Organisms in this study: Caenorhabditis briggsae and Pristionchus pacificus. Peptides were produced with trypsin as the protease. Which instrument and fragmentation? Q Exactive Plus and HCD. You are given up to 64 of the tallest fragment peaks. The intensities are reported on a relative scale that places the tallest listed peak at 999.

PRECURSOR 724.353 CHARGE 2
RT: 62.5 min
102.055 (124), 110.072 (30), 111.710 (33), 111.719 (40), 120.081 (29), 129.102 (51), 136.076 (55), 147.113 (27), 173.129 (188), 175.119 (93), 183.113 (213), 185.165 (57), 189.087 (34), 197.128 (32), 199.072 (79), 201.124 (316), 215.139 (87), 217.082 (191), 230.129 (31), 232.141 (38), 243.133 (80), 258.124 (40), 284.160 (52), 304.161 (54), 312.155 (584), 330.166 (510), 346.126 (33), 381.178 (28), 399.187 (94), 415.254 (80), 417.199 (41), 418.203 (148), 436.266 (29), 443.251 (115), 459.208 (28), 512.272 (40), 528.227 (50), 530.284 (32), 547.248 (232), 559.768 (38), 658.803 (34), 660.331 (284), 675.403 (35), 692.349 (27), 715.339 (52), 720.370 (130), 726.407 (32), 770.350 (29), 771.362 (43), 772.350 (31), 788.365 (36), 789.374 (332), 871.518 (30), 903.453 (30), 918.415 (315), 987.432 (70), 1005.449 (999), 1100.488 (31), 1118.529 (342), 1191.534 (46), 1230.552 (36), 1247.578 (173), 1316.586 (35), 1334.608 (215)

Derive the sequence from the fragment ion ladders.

The precursor's neutral mass is 1446.691 Da, given m/z 724.353 and charge 2+.

y ladder from the C-terminus, baseline water + proton = 19.018:
y1 175.119: +156.101 = R
y2 304.161: +129.042 = E
y3 418.203: +114.042 = N
y4 547.248: +129.045 = E
y5 660.331: +113.083 = L/I
y6 789.374: +129.043 = E
y7 918.415: +129.041 = E
y8 1005.449: +87.034 = S
y9 1118.529: +113.080 = L/I
y10 1247.578: +129.049 = E
y11 1334.608: +87.030 = S
Spacing between the final y ion and MH+: 113.09 = L/I

b ions: N-terminus first, starting mass one proton (1.007):
b2 201.124: +200.117 = a mass that would fit L/I + S, or T + V
b3 330.166: +129.042 = E
b4 443.251: +113.085 = L/I
b5 530.284: +87.033 = S
b7 788.365: +258.081 = a mass that would fit E + E

Peptide match ISELSEELENER; calc. mass 1446.684 Da. Telling L from I takes more than these masses.

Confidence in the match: 99%
Fragment annotation:
ion	m/z
imm(E)	102.06
a2	173.13
y1	175.12
b2-H2O	183.11
int SE-CO	189.09
int SE-H2O	199.07
b2	201.12
int EL-CO	215.14
int SE	217.08
int EL	243.13
y2	304.16
b3-H2O	312.16
b3	330.17
int SEE	346.13
a4	415.25
int SELS	417.20
y3	418.20
b4	443.25
int ELSE	459.21
b5-H2O	512.27
b5	530.28
y4	547.25
y9^2+	559.77
y11-H2O^2+	658.80
y5	660.33
precursor-H2O^2+	715.34
b7-H2O	770.35
y6-H2O	771.36
y6-NH3	772.35
b7	788.37
y6	789.37
y7	918.42
y8-H2O	987.43
y8	1005.45
y9	1118.53
y10-NH3	1230.55
y10	1247.58
y11-H2O	1316.59
y11	1334.61